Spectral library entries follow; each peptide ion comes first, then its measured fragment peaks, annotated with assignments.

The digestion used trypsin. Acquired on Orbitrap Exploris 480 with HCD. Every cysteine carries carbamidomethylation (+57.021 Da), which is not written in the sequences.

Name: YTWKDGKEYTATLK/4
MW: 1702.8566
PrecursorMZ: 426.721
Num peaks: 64
101.071 85
120.081 253
129.102 608 y1-H2O
130.086 186 y1-NH3
131.118 106
136.076 999 imm. Y
147.113 351 y1
157.133 80
159.091 121 imm. W
171.113 210
175.119 152
183.149 110
187.144 105
192.102 107
199.108 129
214.118 114
215.141 100
221.129 243
237.123 124 a2
242.150 74
249.096 160
260.139 96
267.109 115
310.214 92
328.183 88
338.182 79
359.240 97
361.243 91 y3
375.204 166
375.706 645
398.222 81
417.253 151
417.749 84
432.282 93 y4
451.270 76
452.236 76
454.767 79
472.323 162
510.280 150
514.272 80 y13(3+)
514.611 84 y13(3+) iso1
519.286 233
538.266 127
539.266 288
540.268 299
563.295 113 y10(2+)
574.308 291
574.803 660
583.311 238
585.408 206
603.308 209
627.340 102 y11(2+)
637.349 86
638.357 185
652.349 182
653.352 413
684.337 78
694.391 93
696.397 73 y6
735.375 115
750.405 165
752.403 343
795.435 157
908.522 86
Certainty: confident

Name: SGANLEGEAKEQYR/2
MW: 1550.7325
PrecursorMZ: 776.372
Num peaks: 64
108.943 45
119.081 72
129.102 309
145.061 110 b2
147.113 57
171.076 55
175.119 119 y1
186.087 70 int(AN)
200.139 71 int(AK)
216.098 139 b3
218.150 59
228.134 49 int(NL)
230.113 122
285.118 67
330.140 310 b4
338.182 77 y2
388.255 82
398.203 124
415.229 145 a5
426.198 168 b5-NH3
443.224 186 b5
466.242 137 y3
490.742 44 y8(2+)
527.247 55
554.257 48 b6-H2O
555.251 148
572.268 85 b6
595.283 223 y4
611.806 146 y10(2+)
660.318 62 y11-NH3(2+)
661.346 141
668.828 252 y11(2+)
704.344 136 y12(2+)
723.382 155 y5
732.857 70 y13(2+)
741.306 44 b8-NH3
758.345 54
758.858 66
766.895 113
767.376 255
767.864 413 p-NH3(2+)
770.723 48
794.416 312 y6
832.496 48
864.425 84
923.457 132 y7
957.459 65 b10
963.460 44 y8-NH3
980.479 999 y8
992.982 53
1043.029 50
1043.502 175
1086.507 47 b11
1091.512 107 y9-H2O
1092.501 52 y9-NH3
1100.047 67
1100.536 64
1109.521 876 y9
1119.505 59
1163.546 56
1193.588 101
1222.606 235 y10
1321.687 83
1336.649 63 y11
Certainty: confident

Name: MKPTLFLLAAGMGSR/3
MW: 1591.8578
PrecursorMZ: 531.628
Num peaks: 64
101.071 145
102.055 111
110.071 212
115.086 119
120.080 999 imm. F
129.102 927
130.086 292
136.075 158
143.081 93
147.112 611
157.133 99
171.113 108
173.128 122
175.119 261 y1
183.148 152
185.128 108
185.164 140
197.128 96
199.107 187
199.180 214
201.124 107
211.143 196
213.086 146
215.138 122
227.102 187
227.173 91
233.164 449
260.196 173
261.160 168
294.182 87
319.173 182 y3
331.682 92
425.779 353
450.210 135 y4
459.256 135 int(PTLF)
474.760 840
483.292 196
488.232 153
507.233 815 y5
522.306 157
522.799 264
572.345 115 int(PTLFL)
577.280 96
578.268 788 y6
601.314 98
626.339 96
649.307 726 y7
688.354 147
690.354 293
713.488 128
718.398 210 b6
722.418 251 y14-H2O(2+)
762.392 302 y8
801.435 295
803.441 332
817.450 94
831.476 296 b7
836.424 221
850.557 157
851.459 280
875.467 130 y9
944.560 104 b8
948.513 209
965.578 160
Certainty: confident